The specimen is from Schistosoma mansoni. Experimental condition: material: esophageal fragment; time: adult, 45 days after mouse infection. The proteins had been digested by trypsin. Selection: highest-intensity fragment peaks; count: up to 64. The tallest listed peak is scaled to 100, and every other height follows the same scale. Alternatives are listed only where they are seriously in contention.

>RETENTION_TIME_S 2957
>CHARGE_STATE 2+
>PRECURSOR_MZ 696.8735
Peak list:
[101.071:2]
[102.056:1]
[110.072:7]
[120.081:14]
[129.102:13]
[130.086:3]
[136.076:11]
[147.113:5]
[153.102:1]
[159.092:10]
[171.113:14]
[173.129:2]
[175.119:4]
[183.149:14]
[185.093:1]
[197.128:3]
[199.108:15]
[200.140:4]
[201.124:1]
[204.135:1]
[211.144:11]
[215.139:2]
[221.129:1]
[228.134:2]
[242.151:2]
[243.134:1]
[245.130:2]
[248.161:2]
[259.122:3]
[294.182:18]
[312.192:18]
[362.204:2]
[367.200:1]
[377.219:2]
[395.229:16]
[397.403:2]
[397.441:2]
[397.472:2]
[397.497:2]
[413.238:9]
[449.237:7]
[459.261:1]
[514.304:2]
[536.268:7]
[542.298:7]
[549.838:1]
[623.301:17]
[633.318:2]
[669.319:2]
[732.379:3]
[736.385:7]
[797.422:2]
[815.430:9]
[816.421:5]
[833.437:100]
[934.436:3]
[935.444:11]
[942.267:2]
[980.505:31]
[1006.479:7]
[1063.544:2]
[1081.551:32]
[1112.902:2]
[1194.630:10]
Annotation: y_1 at 147.11 | y_2 at 248.16 | y_3 at 362.20 | y_4 at 449.24 | y_5 at 536.27 | y_6 at 623.30 | y_7 at 736.39 | y_8 at 833.44 | y_9 at 980.51 | y_10 at 1081.55 | y_11 at 1194.63 | b_2 at 199.11 | b_3 at 312.19 | b_4 at 413.24 | y_1-H2O at 129.10 | y_1-NH3 at 130.09 | y_8-H2O at 815.43 | y_10-H2O at 1063.54 | b_3-H2O at 294.18 | b_4-H2O at 395.23 | b_5-H2O at 542.30 | a_2 at 171.11 | internal-LS-CO at 173.13 | internal-PL-CO at 183.15 | internal-LT-H2O at 197.13 | internal-LS at 201.12 | internal-PL at 211.14 | internal-LT at 215.14 | internal-FP at 245.13 | internal-PLTF at 459.26 | immonium F at 120.08
Call: TPLTFPLSSSNTK
Estimated confidence: 0.99
Alternative assignments: n/a
Mods: none
Formula: C62H101N15O21
Calculated monoisotopic mass: 1391.7296 Da
Error: +2.0 ppm
Intensity explained: 79%
Bonds covered: 11 of 12
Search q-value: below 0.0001
Taxon: Schistosoma mansoni
Neutral mass: 1391.732 Da